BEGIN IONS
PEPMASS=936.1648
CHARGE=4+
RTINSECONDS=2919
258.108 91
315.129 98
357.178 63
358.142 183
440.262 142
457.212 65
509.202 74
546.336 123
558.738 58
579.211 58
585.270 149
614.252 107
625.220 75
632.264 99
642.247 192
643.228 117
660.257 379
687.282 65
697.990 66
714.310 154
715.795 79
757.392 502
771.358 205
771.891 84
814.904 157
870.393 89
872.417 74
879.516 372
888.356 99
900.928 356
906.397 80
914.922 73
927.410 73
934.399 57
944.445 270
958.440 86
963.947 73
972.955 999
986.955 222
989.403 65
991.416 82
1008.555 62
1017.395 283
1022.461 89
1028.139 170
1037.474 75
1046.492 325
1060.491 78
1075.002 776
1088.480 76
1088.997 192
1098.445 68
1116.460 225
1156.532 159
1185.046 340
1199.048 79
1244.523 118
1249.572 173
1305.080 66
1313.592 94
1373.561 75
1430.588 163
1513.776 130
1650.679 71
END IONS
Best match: [+27.9949]-QGSGSSQPMEVQEGYGFGSGDDPYSSAEPHVSGVKR
Chance of being right: 60%
Next best: QGS[+27.9949]GSSQPMEVQEGYGFGSGDDPYSSAEPHVSGVKR, 10%; QGSGS[+27.9949]SQPMEVQEGYGFGSGDDPYSSAEPHVSGVKR, 10%; QGSGSS[+27.9949]QPMEVQEGYGFGSGDDPYSSAEPHVSGVKR, 10%
Neutral mass: 3740.630 Da
Ion assignments (best match): y5 546.336; y8 879.516; y8++ 440.262; y9 1008.555; y14 1513.776; y14++ 757.392; y15++ 814.904; y16++ 872.417; y17++ 900.928; y18++ 944.445; y19++ 972.955; y20++ 1046.492; y20+++ 697.990; y21++ 1075.002; y22++ 1156.532; y22+++ 771.358; y23++ 1185.046; y24++ 1249.572; y25++ 1313.592; y29+++ 1028.139; b7 660.257; b9 888.356; b10 1017.395; b11 1116.460; b12 1244.523; b13 1373.561; b14 1430.588; b16 1650.679; y19-H2O++ 963.947; y20-H2O++ 1037.474; y25-NH3++ 1305.080; b7-H2O 642.247; b7-NH3 643.228; b11-H2O 1098.445; a7 632.264; a10 989.403; internal-QE 258.108; internal-QEG 315.129; internal-EVQ 357.178; internal-PME 358.142; internal-PMEV 457.212; internal-PMEVQ 585.270; internal-PMEVQE 714.310

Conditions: The biological material was derived from Homo sapiens. HEK293T cells co-transfected (PEI); NP-40 lysis; anti-FLAG (or anti-MYC) immunoprecipitation; urea elution; LC-MS/MS on Q Exactive; Proteome Discoverer searches including GlyGly (ubiquitin remnant) and phospho modifications. Protease: trypsin. MS2 spectra: HCD, acquired on Q Exactive.